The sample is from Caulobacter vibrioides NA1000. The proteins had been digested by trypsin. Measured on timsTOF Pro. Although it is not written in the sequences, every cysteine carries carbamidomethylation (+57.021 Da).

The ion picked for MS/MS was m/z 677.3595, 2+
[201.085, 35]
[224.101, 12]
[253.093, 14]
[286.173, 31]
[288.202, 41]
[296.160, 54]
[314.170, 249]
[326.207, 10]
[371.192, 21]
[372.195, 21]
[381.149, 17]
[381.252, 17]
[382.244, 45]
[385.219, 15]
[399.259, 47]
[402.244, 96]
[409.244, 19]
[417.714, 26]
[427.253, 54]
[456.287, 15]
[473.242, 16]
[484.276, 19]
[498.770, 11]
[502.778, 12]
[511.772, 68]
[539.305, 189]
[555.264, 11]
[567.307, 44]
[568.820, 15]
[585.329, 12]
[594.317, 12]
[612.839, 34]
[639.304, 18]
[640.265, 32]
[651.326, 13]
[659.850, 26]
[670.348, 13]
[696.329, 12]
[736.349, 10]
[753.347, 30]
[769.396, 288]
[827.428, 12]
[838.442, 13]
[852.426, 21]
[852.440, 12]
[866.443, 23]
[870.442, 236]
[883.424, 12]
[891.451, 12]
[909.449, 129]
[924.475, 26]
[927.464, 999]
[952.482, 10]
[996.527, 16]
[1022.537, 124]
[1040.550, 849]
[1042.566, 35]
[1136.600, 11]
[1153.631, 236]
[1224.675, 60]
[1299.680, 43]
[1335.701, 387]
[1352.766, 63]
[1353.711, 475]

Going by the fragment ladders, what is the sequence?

From precursor m/z 677.3595 and charge 2+, the neutral mass comes to 1352.704 Da.

y-ion series, C-terminus onward, starting at 19.018 (water plus a proton):
y2 288.202: +269.184 = a gap that could be L/I + R
y3 402.244: +114.042 = N
y4 539.305: +137.061 = H
y6 769.396: +230.091 = a gap that could be E + T, or M + V
y7 870.442: +101.046 = T
y8 927.464: +57.022 = G
y9 1040.550: +113.086 = L/I
y10 1153.631: +113.081 = L/I
y11 1224.675: +71.044 = A
Difference between MH+ and the last y ion: 129.04 = E

b series, read from the N-terminus, starting from a proton (1.007):
b2 201.085: +200.078 = a gap that could be A + E
b3 314.170: +113.085 = L/I
b4 427.253: +113.083 = L/I
b5 484.276: +57.023 = G
b6 585.329: +101.053 = T
b ion 952.482: +367.153 = a gap, left open
Mass difference, last b ion to MH+ minus H2O: 383.22 = a gap, left open

Reading, N- to C-terminus: EALLGT{230.091}HN{269.184} (unresolved stretches are given as masses). L = Leu or Ile.

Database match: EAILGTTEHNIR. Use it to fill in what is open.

230.091: TE, 230.090 by calculation
269.184: IR, 269.185 by calculation
Whole peptide: calculated 1352.705 Da, measured 1352.704.

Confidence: 99%
Ion assignments: 201.09 b2 | 286.17 a3 | 288.20 y2 | 296.16 b3-H2O | 314.17 b3 | 381.15 int EHN | 385.22 y3-NH3 | 399.26 a4 | 402.24 y3 | 409.24 b4-H2O | 427.25 b4 | 484.28 b5 | 511.77 y9-H2O^2+ | 539.31 y4 | 567.31 b6-H2O | 585.33 b6 | 612.84 y11^2+ | 651.33 y5-NH3 | 769.40 y6 | 852.43 y7-H2O | 870.44 y7 | 909.45 y8-H2O | 924.48 a9 | 927.46 y8 | 952.48 b9 | 1022.54 y9-H2O | 1040.55 y9 | 1136.60 y10-NH3 | 1153.63 y10 | 1224.68 y11 | 1353.71 prec